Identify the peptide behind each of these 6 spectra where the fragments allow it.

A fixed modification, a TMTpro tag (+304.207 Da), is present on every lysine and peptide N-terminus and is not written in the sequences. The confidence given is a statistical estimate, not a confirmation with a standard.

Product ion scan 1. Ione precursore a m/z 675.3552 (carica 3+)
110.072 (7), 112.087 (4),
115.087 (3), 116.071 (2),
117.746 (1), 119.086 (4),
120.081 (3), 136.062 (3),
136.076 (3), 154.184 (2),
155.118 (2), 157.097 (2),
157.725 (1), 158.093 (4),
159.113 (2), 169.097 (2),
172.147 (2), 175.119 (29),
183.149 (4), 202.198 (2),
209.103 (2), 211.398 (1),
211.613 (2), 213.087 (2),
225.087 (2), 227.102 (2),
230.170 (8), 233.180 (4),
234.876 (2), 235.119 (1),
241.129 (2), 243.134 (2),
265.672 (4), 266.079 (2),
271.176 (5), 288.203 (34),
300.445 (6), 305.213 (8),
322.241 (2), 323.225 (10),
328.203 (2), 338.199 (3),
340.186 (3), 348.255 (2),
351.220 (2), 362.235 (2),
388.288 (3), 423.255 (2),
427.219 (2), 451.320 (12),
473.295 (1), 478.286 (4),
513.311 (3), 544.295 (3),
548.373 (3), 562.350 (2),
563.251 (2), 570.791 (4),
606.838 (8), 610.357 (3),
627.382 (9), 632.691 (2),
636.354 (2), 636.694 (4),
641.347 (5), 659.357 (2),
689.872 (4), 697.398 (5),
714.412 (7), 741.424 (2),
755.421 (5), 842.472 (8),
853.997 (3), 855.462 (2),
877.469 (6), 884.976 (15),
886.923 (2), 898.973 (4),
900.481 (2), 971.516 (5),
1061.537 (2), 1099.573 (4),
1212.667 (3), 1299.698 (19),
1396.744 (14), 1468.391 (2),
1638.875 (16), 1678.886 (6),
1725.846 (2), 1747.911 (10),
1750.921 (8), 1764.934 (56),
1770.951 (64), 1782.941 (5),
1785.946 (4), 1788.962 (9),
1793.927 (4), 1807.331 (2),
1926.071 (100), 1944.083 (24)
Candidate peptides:
* SRPS[Phospho]LQEQSPLELR (moderate)
* S[Phospho]RPSLQEQSPLELR (very low)
Measured neutral mass: 2023.044 Da
Ions assigned (best match): y1 175.12 | y2 288.20 | y4^2 265.67 | y5 627.38 | y6 714.41 | y7 842.47 | y8 971.52 | y9 1099.57 | y10 1212.67 | y10^2 606.84 | y1-17 158.09 | y2-17 271.18 | y5-17 610.36 | y11-98^2 641.35 | y12-98^2 689.87 | b6-98^2 478.29 | b9-98 1299.70 | b10-98 1396.74 | b11-98^2 755.42 | b12-98 1638.88 | int PLE 340.19 | int SPLE 427.22 | immonium R-17 112.09 | tag ion 305.21

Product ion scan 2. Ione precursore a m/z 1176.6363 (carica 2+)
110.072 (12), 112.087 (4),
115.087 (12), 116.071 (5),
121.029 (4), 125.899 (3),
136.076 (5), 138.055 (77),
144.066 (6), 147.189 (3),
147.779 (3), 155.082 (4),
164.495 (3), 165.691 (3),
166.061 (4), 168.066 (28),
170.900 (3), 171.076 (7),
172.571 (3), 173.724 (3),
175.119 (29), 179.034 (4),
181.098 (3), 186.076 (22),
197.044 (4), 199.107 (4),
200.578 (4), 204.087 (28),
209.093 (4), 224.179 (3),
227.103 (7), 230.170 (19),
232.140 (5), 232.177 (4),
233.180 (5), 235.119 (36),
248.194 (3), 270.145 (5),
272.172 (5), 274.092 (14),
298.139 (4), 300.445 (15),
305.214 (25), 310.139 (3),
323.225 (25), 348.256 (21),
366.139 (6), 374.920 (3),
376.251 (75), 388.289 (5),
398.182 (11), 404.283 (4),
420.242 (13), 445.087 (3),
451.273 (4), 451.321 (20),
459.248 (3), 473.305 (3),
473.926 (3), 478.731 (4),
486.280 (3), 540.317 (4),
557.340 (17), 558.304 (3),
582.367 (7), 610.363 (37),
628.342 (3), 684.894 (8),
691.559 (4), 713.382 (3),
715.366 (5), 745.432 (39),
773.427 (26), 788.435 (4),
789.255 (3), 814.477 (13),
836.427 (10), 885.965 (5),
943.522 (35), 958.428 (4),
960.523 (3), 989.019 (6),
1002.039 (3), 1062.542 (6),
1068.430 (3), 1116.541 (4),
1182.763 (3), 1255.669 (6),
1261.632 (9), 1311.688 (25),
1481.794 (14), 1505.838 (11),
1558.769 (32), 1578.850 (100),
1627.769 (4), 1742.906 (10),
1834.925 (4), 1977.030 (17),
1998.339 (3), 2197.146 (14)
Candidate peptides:
* APHYPGIGPVDESGIPTAIR as its M+1 isotope (very high)
Intensity explained: 44%; Measured neutral mass: 2351.258 Da (M+1 peak)
Ions assigned: y1 175.12 | y5 557.34 | y8 814.48 | y9 943.52 | y13 1311.69 | y15 1481.79 | y16 1578.85 | b1 376.25 | b2 473.31 | b3 610.36 | b4 773.43 | y5-17 540.32 | a1 348.26 | a3 582.37 | a4 745.43 | int PTA 270.15 | int PHY 398.18 | immonium H 110.07 | immonium R-17 112.09 | immonium Y 136.08 | tag ion 305.21

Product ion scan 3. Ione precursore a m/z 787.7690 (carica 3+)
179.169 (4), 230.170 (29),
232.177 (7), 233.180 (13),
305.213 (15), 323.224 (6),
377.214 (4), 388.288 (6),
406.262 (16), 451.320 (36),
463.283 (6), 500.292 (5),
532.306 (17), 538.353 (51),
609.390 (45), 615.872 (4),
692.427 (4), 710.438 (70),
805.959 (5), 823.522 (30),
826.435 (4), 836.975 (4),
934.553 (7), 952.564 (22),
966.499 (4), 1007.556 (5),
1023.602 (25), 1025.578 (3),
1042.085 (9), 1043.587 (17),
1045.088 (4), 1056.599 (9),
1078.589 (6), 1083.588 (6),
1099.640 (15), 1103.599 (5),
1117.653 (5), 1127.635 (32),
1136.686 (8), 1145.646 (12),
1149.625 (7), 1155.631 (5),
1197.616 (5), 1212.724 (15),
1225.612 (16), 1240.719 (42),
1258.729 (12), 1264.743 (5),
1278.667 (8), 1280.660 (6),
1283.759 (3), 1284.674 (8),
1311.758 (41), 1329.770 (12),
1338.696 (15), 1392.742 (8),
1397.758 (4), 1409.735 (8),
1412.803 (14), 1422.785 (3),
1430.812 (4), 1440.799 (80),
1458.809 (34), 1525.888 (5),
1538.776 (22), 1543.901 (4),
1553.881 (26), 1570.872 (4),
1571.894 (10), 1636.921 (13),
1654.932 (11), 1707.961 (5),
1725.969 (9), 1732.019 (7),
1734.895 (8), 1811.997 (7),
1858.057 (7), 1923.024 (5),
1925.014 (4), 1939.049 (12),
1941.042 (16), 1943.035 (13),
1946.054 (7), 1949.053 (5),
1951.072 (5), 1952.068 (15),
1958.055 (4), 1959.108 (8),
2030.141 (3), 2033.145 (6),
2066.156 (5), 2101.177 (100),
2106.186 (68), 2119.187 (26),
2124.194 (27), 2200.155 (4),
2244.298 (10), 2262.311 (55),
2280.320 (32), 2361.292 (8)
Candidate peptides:
* GM[Oxidation]DT[Phospho]TKTVLTGTK (low)
* GM[Oxidation]DTTKT[Phospho]VLTGTK (very low)
* GM[Oxidation]DTT[Phospho]KTVLTGTK (very low)
Measured neutral mass: 2360.285 Da
Ions assigned (best match): y1 451.32 | y3 609.39 | y4 710.44 | y5 823.52 | b8 1538.78 | b9^2 826.44 | y4-18 692.43 | b8-98 1440.80 | b9-98 1553.88 | b10-98 1654.93 | b10-18 1734.90 | precursor 2361.29 | tag ion 305.21

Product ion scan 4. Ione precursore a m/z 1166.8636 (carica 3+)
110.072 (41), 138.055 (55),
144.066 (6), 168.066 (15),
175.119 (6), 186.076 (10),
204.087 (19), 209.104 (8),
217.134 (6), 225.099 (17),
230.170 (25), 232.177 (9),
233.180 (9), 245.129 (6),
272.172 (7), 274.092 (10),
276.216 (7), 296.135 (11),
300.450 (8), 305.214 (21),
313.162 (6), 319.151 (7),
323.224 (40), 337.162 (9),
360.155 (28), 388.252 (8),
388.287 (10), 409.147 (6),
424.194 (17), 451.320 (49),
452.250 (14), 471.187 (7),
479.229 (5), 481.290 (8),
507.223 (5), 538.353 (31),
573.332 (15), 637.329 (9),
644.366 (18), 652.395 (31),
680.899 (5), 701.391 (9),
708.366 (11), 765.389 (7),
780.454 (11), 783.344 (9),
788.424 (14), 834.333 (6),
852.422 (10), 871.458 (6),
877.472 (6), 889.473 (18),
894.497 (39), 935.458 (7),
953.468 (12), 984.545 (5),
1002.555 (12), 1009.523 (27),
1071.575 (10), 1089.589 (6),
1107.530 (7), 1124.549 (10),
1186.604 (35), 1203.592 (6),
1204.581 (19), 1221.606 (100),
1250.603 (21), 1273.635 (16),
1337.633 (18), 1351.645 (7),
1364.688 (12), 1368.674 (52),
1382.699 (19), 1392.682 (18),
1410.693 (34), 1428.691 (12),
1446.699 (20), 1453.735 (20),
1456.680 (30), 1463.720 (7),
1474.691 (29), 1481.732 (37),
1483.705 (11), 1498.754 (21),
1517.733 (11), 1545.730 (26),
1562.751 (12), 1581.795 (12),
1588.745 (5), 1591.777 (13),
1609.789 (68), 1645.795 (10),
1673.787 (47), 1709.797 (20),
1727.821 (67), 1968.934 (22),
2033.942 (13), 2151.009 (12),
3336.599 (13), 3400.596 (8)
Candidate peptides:
* M[Oxidation]GQAGSTIS[Phospho]N[Deamidated]SHAQPFDFPDDNQNSK (high)
Intensity explained: 55%; Measured neutral mass: 3497.569 Da
Ions assigned: y1 451.32 | y2 538.35 | y3 652.40 | y4 780.45 | y5 894.50 | y6 1009.52 | y7 1124.55 | y8 1221.61 | y9 1368.67 | y10 1483.71 | y12 1727.82 | y16 2151.01 | b1 452.25 | b3 637.33 | b4 708.37 | b5 765.39 | b6 852.42 | b7 953.47 | y5-17 877.47 | y7-17 1107.53 | y8-18 1203.59 | y8-17 1204.58 | y9-17 1351.65 | y12-18 1709.80 | b3-64 573.33 | b4-64 644.37 | b5-64 701.39 | b6-64 788.42 | b7-64 889.47 | b7-18 935.46 | b8-64 1002.56 | b10-98 1250.60 | b11-98 1337.63 | b12-98 1474.69 | b13-98 1545.73 | b14-98 1673.79 | int HA 209.10 | int PF-28 217.13 | int SH 225.10 | int PF 245.13 | int SHA 296.14 | int HAQ 337.16 | int PFD 360.16 | int SHAQ 424.19 | int PFDF 507.22 | immonium H 110.07 | tag ion 305.21

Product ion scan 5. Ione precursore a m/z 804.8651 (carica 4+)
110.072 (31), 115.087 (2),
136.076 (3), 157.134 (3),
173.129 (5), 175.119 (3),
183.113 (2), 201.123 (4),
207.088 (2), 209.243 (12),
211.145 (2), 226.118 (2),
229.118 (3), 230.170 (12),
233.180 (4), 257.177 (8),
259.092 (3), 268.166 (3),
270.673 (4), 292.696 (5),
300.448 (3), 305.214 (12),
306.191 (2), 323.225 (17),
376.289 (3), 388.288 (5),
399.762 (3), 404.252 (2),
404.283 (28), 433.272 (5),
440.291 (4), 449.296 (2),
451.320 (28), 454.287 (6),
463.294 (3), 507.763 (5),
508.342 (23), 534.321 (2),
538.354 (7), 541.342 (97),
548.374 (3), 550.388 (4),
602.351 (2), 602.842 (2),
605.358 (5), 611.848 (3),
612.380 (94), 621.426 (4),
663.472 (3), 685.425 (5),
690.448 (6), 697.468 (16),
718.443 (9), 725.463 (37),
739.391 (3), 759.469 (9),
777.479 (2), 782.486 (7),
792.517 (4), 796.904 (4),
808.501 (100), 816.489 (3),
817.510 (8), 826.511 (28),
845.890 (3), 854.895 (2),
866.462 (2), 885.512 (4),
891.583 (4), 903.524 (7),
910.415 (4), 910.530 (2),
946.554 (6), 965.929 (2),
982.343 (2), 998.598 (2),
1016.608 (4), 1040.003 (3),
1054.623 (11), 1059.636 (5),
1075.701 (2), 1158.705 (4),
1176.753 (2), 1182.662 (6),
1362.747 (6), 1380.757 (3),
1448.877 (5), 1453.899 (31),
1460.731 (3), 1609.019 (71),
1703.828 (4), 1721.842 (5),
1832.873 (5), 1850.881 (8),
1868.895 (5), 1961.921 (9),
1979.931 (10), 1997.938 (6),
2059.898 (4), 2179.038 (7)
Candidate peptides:
* VHALTVEEEDDSAS[Phospho]HLS[Phospho]GSS[Phospho]LGK (very low)
* VHALTVEEEDDS[Phospho]ASHLS[Phospho]GSS[Phospho]LGK (very low)
* VHALTVEEEDDS[Phospho]AS[Phospho]HLSGSS[Phospho]LGK (very low)
* VHALTVEEEDDSAS[Phospho]HLS[Phospho]GS[Phospho]SLGK (very low)
Measured neutral mass: 3215.431 Da
Ions assigned (best match): y1 451.32 | y2 508.34 | y3 621.43 | b1 404.28 | b2 541.34 | b3 612.38 | b4 725.46 | b5 826.51 | b6^2 463.29 | b7 1054.62 | y4-98 690.45 | y5-98 777.48 | b5-18 808.50 | b6-18^2 454.29 | a1 376.29 | a4 697.47 | int TV-28 173.13 | int TV-18 183.11 | int TV 201.12 | int VE 229.12 | int EE 259.09 | immonium H 110.07 | tag ion 305.21

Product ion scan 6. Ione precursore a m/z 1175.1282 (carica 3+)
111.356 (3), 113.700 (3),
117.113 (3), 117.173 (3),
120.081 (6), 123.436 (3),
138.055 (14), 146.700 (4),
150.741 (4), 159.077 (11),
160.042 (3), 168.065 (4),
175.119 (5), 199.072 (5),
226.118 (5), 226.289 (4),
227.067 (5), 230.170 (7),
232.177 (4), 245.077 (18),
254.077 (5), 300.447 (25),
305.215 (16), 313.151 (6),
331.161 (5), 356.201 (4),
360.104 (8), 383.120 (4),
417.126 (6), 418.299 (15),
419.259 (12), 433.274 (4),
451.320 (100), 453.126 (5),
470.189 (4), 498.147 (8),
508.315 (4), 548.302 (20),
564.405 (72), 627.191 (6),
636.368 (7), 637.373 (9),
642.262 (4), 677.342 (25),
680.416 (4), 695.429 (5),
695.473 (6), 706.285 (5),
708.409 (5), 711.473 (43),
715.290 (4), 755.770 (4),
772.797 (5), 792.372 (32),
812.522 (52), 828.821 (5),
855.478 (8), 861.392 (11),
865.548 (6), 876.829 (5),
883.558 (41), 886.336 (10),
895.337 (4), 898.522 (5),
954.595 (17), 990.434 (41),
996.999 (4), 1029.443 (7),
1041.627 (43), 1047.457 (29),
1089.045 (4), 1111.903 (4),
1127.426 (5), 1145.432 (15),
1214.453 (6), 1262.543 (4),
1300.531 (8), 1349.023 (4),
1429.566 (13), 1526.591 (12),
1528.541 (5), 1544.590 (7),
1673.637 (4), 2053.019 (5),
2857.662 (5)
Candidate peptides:
* NEEDS[Phospho]EGS[Phospho]S[Phospho]DEDEDEDGVSAATFLK (very high)
Intensity explained: 66%; Measured neutral mass: 3522.363 Da
Ions assigned: y1 451.32 | y2 564.41 | y3 711.47 | y4 812.52 | y5 883.56 | y6 954.60 | y7 1041.63 | b1 419.26 | b2 548.30 | b3 677.34 | b4 792.37 | b7 1145.43 | y5-18 865.55 | y5-18^2 433.27 | b5-98 861.39 | b6-98 990.43 | b7-98 1047.46 | b7-18 1127.43 | b8-98 1214.45 | int SA 159.08 | int ED-18 227.07 | int ED 245.08 | int SAAT 331.16 | int DED 360.10 | int DEDG 417.13 | immonium F 120.08 | tag ion 305.22

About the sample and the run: The biological source of the sample is Homo sapiens. SP3 digestion with Lys-C/trypsin, serial TiO2 then Fe-NTA phosphopeptide enrichment, TMTpro labelling, high-pH reversed-phase fractionation into 12 fractions, nanoLC C18 on Q Exactive HF-X, MS2 by HCD. Enzyme: trypsin. Spectra were acquired on Q Exactive HF-X. Multiply charged fragments may be listed at their singly charged m/z, since the data were charge-deconvoluted.